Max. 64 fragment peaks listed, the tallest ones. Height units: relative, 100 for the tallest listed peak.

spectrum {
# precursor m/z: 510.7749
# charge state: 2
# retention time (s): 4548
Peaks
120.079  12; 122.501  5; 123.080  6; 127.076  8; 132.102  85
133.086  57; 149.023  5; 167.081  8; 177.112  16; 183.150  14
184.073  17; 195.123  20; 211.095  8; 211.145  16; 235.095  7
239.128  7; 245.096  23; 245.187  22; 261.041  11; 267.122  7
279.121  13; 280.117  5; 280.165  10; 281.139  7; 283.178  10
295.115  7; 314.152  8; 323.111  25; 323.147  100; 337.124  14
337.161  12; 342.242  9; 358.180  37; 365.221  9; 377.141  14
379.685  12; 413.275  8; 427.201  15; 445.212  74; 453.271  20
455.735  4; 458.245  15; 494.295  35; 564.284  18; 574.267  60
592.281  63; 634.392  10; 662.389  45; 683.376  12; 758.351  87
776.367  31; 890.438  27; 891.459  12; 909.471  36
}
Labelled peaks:
b7-H2O: 758.351
y1: 132.102
b4: 445.212
b5: 592.281
b5-H2O: 574.267
b3: 358.180
b7: 776.367
b2: 245.096
y2: 245.187
a5: 564.284
internal-PL: 211.145
b4-H2O: 427.201
internal-PL-CO: 183.150
immonium F: 120.079
Ranking: {"M(ox)PLSFPSLL": 0.99}
Modified residues: oxidation on M1
Monoisotopic mass: 1019.5362 Da
Error: -0.9 ppm
Share of listed intensity explained: 46%
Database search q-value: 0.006
From protein: Uncharacterized protein C14orf119 (C14orf119, Q9NWQ9)
Species: Homo sapiens
Measured neutral mass: 1019.535 Da
Order not shown by the fragments: M1-P2, P6-S7

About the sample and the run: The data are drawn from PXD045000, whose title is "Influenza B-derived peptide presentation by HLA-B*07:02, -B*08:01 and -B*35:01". The sample comes from Homo sapiens. Sample conditions: strain: C1R.B*07:02; material: B-lymphoblastoid cells; genotype: transfected with HLA-B*07:02; treatment: uninfected; extract: HLA class I peptides immunopurified with W6/32 antibody; fraction: pool 6. No protease step here; the peptides were measured undigested. Data were collected on Q Exactive.